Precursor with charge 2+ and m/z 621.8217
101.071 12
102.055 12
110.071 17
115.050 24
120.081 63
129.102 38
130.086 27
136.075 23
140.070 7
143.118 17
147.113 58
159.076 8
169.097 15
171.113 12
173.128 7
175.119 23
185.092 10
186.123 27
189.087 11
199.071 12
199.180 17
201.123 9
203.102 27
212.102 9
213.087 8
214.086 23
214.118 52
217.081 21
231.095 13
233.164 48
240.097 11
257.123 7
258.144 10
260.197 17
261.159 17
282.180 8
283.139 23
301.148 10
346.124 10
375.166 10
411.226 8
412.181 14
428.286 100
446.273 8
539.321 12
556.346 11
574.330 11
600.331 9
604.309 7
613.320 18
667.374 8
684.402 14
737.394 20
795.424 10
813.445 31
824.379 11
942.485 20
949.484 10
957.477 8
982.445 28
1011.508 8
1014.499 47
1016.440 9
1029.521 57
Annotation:
147.11,y1 +K
260.20,y2 +L
428.29,y4 +PA
556.35,y5 +Q
684.40,y6 +Q
813.45,y7 +E
942.49,y8 +E
1029.52,y9 +S
115.05,b1 +(carb)-A
214.12,b2 +V
301.15,b3 +S
129.10,y1-H2O
130.09,y1-NH3
539.32,y5-NH3
667.37,y6-NH3
1011.51,y9-H2O
283.14,b3-H2O
412.18,b4-H2O
186.12,a2
169.10,int(PA)
189.09,int(SE-CO)
199.07,int(SE-H2O)
217.08,int(SE)
257.12,int(QQ)
282.18,int(PAL)
346.12,int(SEE)
101.07,Q immonium
102.06,E immonium
Proposed peptides: {"(carb)-AVSEEQQPALK": 0.99}
PTMs: carbamylation on the N-terminus; Formula: C52H87N15O20; Monoisotopic mass: 1241.6252 Da; Share of listed intensity explained: 53%; Bond coverage: 9 of 10; From protein: ATP-binding cassette sub-family F member 1 (ABCF1, Q8NE71); Position in protein: 164-174; Protein's organism: Homo sapiens; Measured neutral mass: 1241.629 Da

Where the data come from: The sample was taken from Homo sapiens. Experimental condition: material: cell line; strain: TYKNUCP. Proteins were subjected to digestion with trypsin. Peptides were fragmented with HCD.